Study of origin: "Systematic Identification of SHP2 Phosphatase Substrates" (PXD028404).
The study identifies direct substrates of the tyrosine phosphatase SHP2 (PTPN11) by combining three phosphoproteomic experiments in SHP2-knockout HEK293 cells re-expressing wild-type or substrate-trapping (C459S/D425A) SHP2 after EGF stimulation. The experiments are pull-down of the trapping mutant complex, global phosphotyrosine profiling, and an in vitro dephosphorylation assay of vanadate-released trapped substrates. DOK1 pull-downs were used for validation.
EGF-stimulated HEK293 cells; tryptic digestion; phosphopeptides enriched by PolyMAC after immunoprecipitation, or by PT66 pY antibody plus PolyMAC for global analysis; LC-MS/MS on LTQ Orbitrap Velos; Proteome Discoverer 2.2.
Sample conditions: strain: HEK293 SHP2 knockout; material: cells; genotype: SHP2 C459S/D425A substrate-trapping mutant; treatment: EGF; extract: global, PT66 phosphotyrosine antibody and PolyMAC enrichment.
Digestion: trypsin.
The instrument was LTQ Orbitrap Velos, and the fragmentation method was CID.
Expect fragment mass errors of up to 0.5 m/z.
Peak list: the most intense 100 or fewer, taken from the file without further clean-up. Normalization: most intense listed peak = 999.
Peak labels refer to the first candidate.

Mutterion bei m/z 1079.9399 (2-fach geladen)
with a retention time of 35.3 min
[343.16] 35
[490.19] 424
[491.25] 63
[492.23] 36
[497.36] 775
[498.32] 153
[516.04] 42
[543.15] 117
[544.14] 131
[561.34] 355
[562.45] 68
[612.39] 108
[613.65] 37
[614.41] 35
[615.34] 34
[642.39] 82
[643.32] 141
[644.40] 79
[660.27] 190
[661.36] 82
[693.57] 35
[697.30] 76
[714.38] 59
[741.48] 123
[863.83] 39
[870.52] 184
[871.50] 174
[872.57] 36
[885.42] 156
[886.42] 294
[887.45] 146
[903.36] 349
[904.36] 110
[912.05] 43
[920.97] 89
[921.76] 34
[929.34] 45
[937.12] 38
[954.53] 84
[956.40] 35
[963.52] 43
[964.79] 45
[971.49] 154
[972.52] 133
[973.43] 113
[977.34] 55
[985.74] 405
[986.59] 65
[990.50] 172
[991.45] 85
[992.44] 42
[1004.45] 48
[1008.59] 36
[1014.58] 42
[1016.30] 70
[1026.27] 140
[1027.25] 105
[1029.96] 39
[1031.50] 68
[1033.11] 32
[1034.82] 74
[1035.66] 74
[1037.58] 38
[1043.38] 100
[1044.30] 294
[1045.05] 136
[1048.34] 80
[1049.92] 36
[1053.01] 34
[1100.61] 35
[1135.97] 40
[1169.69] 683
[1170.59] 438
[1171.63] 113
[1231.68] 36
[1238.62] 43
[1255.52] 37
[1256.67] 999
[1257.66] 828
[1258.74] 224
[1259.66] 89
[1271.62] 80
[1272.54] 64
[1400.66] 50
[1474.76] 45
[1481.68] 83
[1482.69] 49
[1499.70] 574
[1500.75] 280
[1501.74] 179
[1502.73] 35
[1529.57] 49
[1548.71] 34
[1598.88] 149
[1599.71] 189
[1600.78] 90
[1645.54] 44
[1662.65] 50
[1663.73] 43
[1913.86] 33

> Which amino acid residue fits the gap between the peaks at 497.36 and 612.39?
Peak-to-peak difference 115.03; matches aspartate (D), residue mass 115.03.

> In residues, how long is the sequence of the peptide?
19 residues in total.

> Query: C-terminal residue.
Arginine, R.

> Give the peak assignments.
1256.67: y12
1257.66: y12 M+1
497.36: y5
1169.69: y11
1499.70: y13
1170.59: y11 M+1
490.19: b4
985.74: y18 2+
561.34: b5
903.36: b7
886.42: b7-NH3
1500.75: y13 M+1
660.27: b6
870.52: y8
990.50: b8
885.42: b7-H2O
971.49: y9
498.32: y5 M+1
1598.88: y14
887.45: b7-NH3 M+1
643.32: b6-NH3
544.14: b5-NH3
741.48: y7
543.15: b5-H2O
904.36: b7 M+1
612.39: y6
920.97: y17 2+
991.45: b8 M+1
954.53: y9-NH3
1481.68: y13-H2O
642.39: b6-H2O
661.36: b6 M+1
1271.62: b11-H2O
562.45: b5 M+1
491.25: b4 M+1
1400.66: b12-H2O
1662.65: b14
1529.57: b13-H2O
1238.62: y12-H2O
1663.73: b14 M+1
343.16: y3
1913.86: b17

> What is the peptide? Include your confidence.
[+42.0106]-M[+15.9949]ENGAVY[+79.9663]SPTTEEDPGPAR, 0.99

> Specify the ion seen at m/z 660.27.
m/z 660.27 corresponds to b6, i.e. the first 6 residues (MENGAV), charge 1+.